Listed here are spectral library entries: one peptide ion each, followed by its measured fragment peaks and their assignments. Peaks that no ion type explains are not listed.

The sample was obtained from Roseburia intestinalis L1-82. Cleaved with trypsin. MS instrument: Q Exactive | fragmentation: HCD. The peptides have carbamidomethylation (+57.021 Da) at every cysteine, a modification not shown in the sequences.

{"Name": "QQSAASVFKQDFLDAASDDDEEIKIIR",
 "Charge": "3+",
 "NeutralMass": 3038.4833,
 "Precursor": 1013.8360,
 "masses": [212.103, 227.175, 229.118, 230.113, 239.113, 240.098, 243.134, 244.092, 257.124, 276.170, 288.203, 326.146, 327.130, 344.156, 372.188, 376.186, 391.161, 397.183, 398.166, 401.287, 468.220, 469.203, 508.291, 519.256, 529.382, 555.252, 556.238, 565.807, 586.787, 642.465, 654.320, 666.836, 702.354, 737.874, 771.509, 774.379, 801.387, 802.380, 900.551, 1007.832, 1015.578, 1111.054, 1130.605, 1173.556, 1184.586, 1245.631, 1277.637, 1313.156, 1320.626, 1332.664, 1385.690, 1392.192, 1403.701, 1474.738, 1548.733, 1572.740, 1589.765, 1702.847, 1849.910, 1964.949],
 "heights": [7, 22, 11, 7, 23, 39, 7, 8, 27, 11, 24, 11, 30, 9, 7, 7, 9, 11, 50, 28, 12, 31, 8, 15, 31, 11, 9, 9, 9, 23, 15, 13, 12, 8, 17, 10, 21, 11, 26, 16, 25, 9, 31, 23, 13, 35, 12, 8, 8, 100, 7, 15, 60, 48, 7, 7, 50, 15, 10, 11],
 "label": ["int(SAA-H2O)", "int(II)", "int(LD)", "int(SAA)", "b(2)-H2O", "b(2)-NH3", "int(EI)", "int(QD)", "b(2)", "int(FK)", "y(2)", "b(3)-H2O", "b(3)-NH3", "b(3)", "int(KQD)", "int(DFL)", "int(QDF)", "b(4)-H2O", "b(4)-NH3", "y(3)", "b(5)-H2O", "b(5)-NH3", "y(8) 2+", "int(FKQD)", "y(4)", "b(6)-H2O", "b(6)-NH3", "y(9) 2+", "b(11)-H2O 2+", "y(5)", "b(7)-H2O", "y(11) 2+", "y(12) 2+", "y(13) 2+", "y(6)", "b(14)-H2O 2+", "b(8)-H2O", "b(8)-NH3", "y(7)", "precursor-H2O 3+", "y(8)", "y(19) 2+", "y(9)", "b(11)-NH3", "y(20) 2+", "y(10)", "y(22) 2+", "y(23) 2+", "b(12)-NH3", "y(11)", "y(12)-H2O", "y(25) 2+", "y(12)", "y(13)", "b(14)-NH3", "y(14)-NH3", "y(14)", "y(15)", "y(16)", "y(17)"]}
Chance of being right: 0.99

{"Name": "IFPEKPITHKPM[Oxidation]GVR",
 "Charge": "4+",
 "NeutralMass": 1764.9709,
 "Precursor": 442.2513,
 "masses": [175.119, 231.113, 233.164, 256.153, 261.159, 280.822, 288.152, 312.191, 331.208, 337.187, 352.199, 355.198, 367.209, 377.213, 377.462, 384.550, 420.730, 427.250, 439.254, 440.288, 449.250, 471.252, 502.614, 502.947, 511.298, 527.794, 544.322, 575.296, 576.324, 608.370, 639.394, 640.366, 672.893, 703.391, 704.889, 776.451, 840.448, 877.498, 941.504],
 "heights": [22, 7, 100, 4, 23, 2, 17, 6, 13, 3, 12, 13, 10, 12, 4, 3, 9, 7, 8, 2, 11, 17, 29, 31, 70, 4, 37, 58, 57, 15, 10, 12, 7, 13, 11, 9, 3, 6, 9],
 "label": ["y(1)", "y(4)-NH3 2+", "a(2)", "y(5)-CH4SO 2+", "b(2)", "y(7) 3+", "y(5) 2+", "int(PIT)", "y(3)", "int(PEK-H2O)", "y(6) 2+", "int(PEK)", "int(THK)", "y(13) 4+", "y(13) 4+ M+1", "y(10) 3+", "y(7) 2+", "y(11) 3+", "y(8)-CH4SO 2+", "int(KPIT)", "int(PITH)", "y(8) 2+", "y(13) 3+", "y(13) 3+ M+1", "y(5)-CH4SO", "y(9) 2+", "y(10)-CH4SO 2+", "y(5)", "y(10) 2+", "y(11)-CH4SO 2+", "y(6)-CH4SO", "y(11) 2+", "y(12)-CH4SO 2+", "y(6)", "y(12) 2+", "y(7)-CH4SO", "y(7)", "y(8)-CH4SO", "y(8)"]}
Chance of being right: 0.99

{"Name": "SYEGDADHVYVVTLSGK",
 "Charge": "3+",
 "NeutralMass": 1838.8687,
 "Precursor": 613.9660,
 "masses": [129.102, 130.086, 136.076, 147.113, 169.061, 173.128, 183.113, 186.124, 187.071, 187.108, 187.144, 201.123, 204.134, 209.139, 215.139, 223.107, 235.144, 237.134, 251.102, 253.093, 263.139, 265.118, 291.166, 293.113, 324.131, 380.145, 404.250, 505.298, 551.816, 604.366, 609.330, 644.849, 702.360, 703.434, 730.871, 786.388, 795.393, 866.498, 965.568, 1102.622],
 "heights": [14, 4, 25, 6, 1, 2, 1, 2, 1, 1, 2, 3, 10, 1, 2, 100, 1, 2, 15, 1, 1, 3, 16, 1, 2, 1, 5, 8, 3, 4, 1, 2, 1, 4, 10, 6, 12, 10, 3, 1],
 "label": ["y(1)-H2O", "y(1)-NH3", "imm Y", "y(1)", "int(EG-H2O)", "int(VT-CO)", "int(VT-H2O)", "y(2)-H2O", "int(EG)", "y(2)-NH3", "int(TL-CO)", "int(VT)", "y(2)", "int(HV-CO)", "int(TL)", "a(2)", "int(VY-CO)", "int(HV)", "b(2)", "int(DH)", "int(VY)", "int(YE-CO)", "y(3)", "int(YE)", "int(ADH)", "b(3)", "y(4)", "y(5)", "y(10) 2+", "y(6)", "y(11) 2+", "y(12) 2+", "y(13) 2+", "y(7)", "y(14) 2+", "y(15)-H2O 2+", "y(15) 2+", "y(8)", "y(9)", "y(10)"]}
Chance of being right: 0.99